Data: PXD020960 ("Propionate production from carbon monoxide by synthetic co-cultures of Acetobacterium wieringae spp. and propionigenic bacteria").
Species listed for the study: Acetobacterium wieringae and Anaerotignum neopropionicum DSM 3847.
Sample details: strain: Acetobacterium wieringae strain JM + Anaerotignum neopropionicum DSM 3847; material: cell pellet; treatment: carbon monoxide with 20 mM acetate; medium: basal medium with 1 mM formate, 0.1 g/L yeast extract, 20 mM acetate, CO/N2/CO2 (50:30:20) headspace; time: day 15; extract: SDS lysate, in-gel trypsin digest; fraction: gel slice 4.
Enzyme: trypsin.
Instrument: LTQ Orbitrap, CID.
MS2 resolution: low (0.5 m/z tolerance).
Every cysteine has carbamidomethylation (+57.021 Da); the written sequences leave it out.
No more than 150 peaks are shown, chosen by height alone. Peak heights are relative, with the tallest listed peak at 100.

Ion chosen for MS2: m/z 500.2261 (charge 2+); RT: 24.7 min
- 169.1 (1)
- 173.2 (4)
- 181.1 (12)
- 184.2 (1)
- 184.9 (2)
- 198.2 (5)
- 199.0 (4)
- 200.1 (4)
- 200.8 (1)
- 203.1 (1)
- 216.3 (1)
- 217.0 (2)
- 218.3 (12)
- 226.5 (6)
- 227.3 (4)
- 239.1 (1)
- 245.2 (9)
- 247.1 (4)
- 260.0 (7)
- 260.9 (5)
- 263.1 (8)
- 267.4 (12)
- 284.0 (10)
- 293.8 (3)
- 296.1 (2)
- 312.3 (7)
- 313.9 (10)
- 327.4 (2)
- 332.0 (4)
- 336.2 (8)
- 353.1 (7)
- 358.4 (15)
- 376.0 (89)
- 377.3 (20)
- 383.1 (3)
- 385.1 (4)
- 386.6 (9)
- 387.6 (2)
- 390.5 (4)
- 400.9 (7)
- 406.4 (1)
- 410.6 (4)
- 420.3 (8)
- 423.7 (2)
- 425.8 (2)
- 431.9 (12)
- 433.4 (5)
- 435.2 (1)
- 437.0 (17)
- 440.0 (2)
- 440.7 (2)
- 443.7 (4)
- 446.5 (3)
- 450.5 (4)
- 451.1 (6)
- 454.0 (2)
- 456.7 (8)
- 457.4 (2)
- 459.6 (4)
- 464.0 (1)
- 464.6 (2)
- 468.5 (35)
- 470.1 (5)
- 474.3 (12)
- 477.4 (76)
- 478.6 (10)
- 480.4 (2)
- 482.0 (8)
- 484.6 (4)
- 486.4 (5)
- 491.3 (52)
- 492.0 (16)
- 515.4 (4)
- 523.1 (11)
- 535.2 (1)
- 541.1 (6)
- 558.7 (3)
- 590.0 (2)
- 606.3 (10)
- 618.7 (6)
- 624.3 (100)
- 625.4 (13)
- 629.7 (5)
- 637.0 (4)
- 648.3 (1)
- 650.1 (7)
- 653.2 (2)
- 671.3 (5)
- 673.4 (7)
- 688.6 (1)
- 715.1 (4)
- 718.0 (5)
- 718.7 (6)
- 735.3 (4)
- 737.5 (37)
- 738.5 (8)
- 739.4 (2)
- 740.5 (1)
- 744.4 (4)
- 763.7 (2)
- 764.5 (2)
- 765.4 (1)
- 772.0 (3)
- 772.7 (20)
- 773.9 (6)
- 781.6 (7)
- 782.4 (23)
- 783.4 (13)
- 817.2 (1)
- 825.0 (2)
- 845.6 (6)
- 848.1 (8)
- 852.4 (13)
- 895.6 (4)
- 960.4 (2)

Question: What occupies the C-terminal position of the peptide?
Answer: Lysine, i.e. K.

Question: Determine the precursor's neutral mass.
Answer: The m/z less the proton mass (1.00728), all multiplied by 2, is 998.438 Da.

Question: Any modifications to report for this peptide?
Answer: Yes, report oxidation on M1.

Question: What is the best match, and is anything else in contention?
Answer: M[Oxidation]DLFGSDAK
Confidence: 0.99

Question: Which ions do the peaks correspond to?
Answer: y2+ 218.3 | y4+ 420.3 | y5+ 477.4 | y6+ 624.3 | y7+ 737.5 | y8+ 852.4 | b2+ 263.1 | b3+ 376.0 | b4+ 523.1 | b7+ 782.4 | y6-H2O+ 606.3 | b2-H2O+ 245.2 | b3-H2O+ 358.4 | precursor-H2O++ 491.3 | y6+ M+1 625.4 | y7+ M+1 738.5 | b7+ M+1 783.4

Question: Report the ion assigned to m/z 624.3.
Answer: The peak at m/z 624.3 is y6+: the last 6 residues (FGSDAK), charge 1+.

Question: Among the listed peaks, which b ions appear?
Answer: b2, b3, b4 and b7.

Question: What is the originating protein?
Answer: Ferritin (ftn, A0A136WFG9, Anaerotignum neopropionicum), residues 141 to 149.